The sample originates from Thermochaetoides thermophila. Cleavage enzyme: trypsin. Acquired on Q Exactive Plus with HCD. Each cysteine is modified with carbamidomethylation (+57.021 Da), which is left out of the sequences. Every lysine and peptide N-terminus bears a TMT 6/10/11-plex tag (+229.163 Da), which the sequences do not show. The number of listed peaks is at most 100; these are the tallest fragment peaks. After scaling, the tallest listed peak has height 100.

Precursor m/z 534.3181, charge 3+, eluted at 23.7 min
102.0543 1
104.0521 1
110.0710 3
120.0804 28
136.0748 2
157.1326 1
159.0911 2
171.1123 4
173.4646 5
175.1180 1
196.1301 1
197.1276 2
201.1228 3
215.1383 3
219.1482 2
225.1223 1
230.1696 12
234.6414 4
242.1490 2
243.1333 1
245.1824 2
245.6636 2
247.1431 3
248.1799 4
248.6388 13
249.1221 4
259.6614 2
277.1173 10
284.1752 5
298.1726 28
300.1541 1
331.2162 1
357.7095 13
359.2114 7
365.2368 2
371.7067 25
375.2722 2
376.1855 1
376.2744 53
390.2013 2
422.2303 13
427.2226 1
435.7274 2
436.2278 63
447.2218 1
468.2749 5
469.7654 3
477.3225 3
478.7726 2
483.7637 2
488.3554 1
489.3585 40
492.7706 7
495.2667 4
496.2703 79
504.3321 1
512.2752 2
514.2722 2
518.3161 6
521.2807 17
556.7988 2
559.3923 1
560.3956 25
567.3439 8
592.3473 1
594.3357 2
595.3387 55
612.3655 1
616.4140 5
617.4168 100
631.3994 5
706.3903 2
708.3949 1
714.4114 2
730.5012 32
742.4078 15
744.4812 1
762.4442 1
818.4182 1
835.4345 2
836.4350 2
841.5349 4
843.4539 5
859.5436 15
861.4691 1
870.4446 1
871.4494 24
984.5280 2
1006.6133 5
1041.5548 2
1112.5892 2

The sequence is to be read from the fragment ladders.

At charge 3+, a precursor m/z of 534.3181 gives a neutral mass of 1599.932 Da.

y series, C-terminal end first, starting from the mass of water plus a proton (19.018):
y1 376.2744: +357.2566 = K(+229.16)
y2 489.3585: +113.0841 = L/I
y3 560.3956: +71.0371 = A
y4 617.4168: +57.0212 = G
y5 730.5012: +113.0844 = L/I
y6 859.5436: +129.0424 = E
y7 1006.6133: +147.0697 = F
From the last y ion up to MH+: 594.33 = a gap of unknown composition

b ions in order from the N-terminus, measured from a proton (1.007):
b1 359.2114: +358.2041 = E with the terminal +229.16
b2 496.2703: +137.0589 = H
b3 595.3387: +99.0684 = V
b4 742.4078: +147.0691 = F
b5 871.4494: +129.0416 = E
b6 984.5280: +113.0786 = L/I
b7 1041.5548: +57.0268 = G
b8 1112.5892: +71.0344 = A
Delta mass, final b ion to full peptide (MH+ minus water): 470.34 = a mass that would fit K(+229.16) + L/I

matched_peptide = EHVFELGALK; calculated_mass = 1599.939 Da. Telling L from I takes more than these masses.

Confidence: confident, 99%
Fragment assignments: y4 617.4168 | b2 496.2703 | b5++ 436.2278 | b3 595.3387 | y1 376.2744 | y2 489.3585 | y5 730.5012 | b3++ 298.1726 | F immonium 120.0804 | y3 560.3956 | b4++ 371.7067 | b5 871.4494 | b7++ 521.2807 | y6 859.5436 | b4 742.4078 | b2++ 248.6388 | intact tag 230.1696 | internal FE 277.1173 | a3 567.3439 | b1 359.2114 | b6++ 492.7706 | y7 1006.6133 | a5 843.4539 | a2 468.2749 | y6-H2O 841.5349 | internal FE-CO 249.1221 | internal LG 171.1123 | H immonium 110.0710 | internal EL-CO 215.1383 | internal VF 247.1431 | internal FEL 390.2013 | b8++ 556.7988 | b8 1112.5892 | internal LGA 242.1490 | b7-H2O++ 512.2752 | b6 984.5280 | internal VF-CO 219.1482 | b6-H2O++ 483.7637 | y2++ 245.1824 | b7 1041.5548 | a4 714.4114 | internal VFE 376.1855 | internal FELG 447.2218 | E immonium 102.0543 | internal EL-H2O 225.1223 | internal ELG 300.1541 | b5-H2O++ 427.2226 | a1 331.2162 | internal EL 243.1333